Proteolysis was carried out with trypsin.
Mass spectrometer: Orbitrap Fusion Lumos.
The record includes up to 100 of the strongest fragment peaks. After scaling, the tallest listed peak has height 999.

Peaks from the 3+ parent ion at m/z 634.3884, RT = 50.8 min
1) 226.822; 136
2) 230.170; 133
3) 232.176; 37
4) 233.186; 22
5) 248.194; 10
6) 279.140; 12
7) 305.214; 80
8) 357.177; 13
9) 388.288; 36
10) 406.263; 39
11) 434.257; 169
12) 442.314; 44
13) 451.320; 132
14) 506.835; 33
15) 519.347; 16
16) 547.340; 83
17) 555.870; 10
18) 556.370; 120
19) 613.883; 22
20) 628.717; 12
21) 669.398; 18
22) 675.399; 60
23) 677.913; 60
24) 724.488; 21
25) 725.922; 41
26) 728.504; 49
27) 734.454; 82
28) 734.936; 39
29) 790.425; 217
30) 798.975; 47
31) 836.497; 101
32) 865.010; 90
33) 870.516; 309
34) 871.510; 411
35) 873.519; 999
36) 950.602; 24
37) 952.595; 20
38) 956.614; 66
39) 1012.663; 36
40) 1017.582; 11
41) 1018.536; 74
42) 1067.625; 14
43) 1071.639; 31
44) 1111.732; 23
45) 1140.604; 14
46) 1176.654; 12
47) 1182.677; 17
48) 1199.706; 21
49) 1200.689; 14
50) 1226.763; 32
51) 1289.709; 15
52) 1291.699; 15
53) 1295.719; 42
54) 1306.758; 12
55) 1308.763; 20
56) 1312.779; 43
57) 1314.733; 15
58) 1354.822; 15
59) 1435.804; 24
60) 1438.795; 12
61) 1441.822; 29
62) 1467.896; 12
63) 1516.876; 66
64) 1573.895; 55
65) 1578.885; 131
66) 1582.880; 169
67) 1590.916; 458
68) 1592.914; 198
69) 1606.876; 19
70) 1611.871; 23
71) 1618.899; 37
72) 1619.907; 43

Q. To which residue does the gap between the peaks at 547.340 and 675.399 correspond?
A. The observed gap, 128.059, agrees with the residue mass of glutamine (Q), 128.059.

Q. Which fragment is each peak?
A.
305.214 intact tag
357.177 internal IQD
406.263 a1+
434.257 b1+
442.314 y2++
451.320 y1+
506.835 y3++
519.347 a2+
547.340 b2+
556.370 y4++
613.883 y5++
628.717 precursor-NH3+++
669.398 y6-NH3++
675.399 b3+
677.913 y6++
725.922 b7++
734.454 y7++
790.425 b4+
1012.663 y3+
1018.536 b6+
1111.732 y4+
1226.763 y5+
1354.822 y6+
1467.896 y7+

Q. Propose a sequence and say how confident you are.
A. [+304.2071]-EIQDVEK[+304.2071]K[+304.2071], 99%

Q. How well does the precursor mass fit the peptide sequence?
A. The m/z should be 634.3890 in theory, so the error is -0.9 ppm.

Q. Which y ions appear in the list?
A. y1, y2, y3, y4, y5, y6 and y7.

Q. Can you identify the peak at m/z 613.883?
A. You are looking at y5++ at m/z 613.883, which corresponds to the last 5 residues (DVEKK), charge 2+.